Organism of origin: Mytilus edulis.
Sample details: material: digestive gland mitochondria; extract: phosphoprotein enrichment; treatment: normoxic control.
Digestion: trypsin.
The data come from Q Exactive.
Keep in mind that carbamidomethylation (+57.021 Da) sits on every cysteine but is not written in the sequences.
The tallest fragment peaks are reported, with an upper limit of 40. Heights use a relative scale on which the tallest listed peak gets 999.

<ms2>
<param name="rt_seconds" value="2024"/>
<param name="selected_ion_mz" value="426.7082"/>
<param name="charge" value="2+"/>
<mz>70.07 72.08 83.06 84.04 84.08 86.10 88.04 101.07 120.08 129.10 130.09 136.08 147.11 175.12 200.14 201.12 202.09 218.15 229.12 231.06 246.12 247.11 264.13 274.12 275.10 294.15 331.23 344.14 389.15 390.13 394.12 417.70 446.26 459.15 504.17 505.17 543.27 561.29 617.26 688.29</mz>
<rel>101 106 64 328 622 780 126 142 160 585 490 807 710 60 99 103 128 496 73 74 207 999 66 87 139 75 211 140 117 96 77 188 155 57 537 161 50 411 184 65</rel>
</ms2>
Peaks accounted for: 147.11 = y1 +K, 218.15 = y2 +A, 331.23 = y3 +L, 446.26 = y4 +D, 561.29 = y5 +D, 129.10 = y1-H2O, 130.09 = y1-NH3, 200.14 = y2-H2O, 201.12 = y2-NH3, 543.27 = y5-H2O, 274.12 = b2-H2O, 275.10 = b2-NH3, 389.15 = b3-H2O, 390.13 = b3-NH3, 504.17 = b4-H2O, 617.26 = b5-H2O, 688.29 = b6-H2O, 101.07 = a1, 264.13 = a2, 417.70 = precursor-H2O++, 229.12 = int. DL, 231.06 = int. DD, 344.14 = int. DDL, 394.12 = int. YDD, 84.04 = imm(Q-NH3), 84.08 = imm(K-NH3), 86.10 = imm(L/I), 88.04 = imm(D), 136.08 = imm(Y)
Candidate peptides:
1. QYDDLAK: near certain
Theoretical neutral mass: 851.4025 Da
Intensity explained: 79%
Protein's organism: Mytilus edulis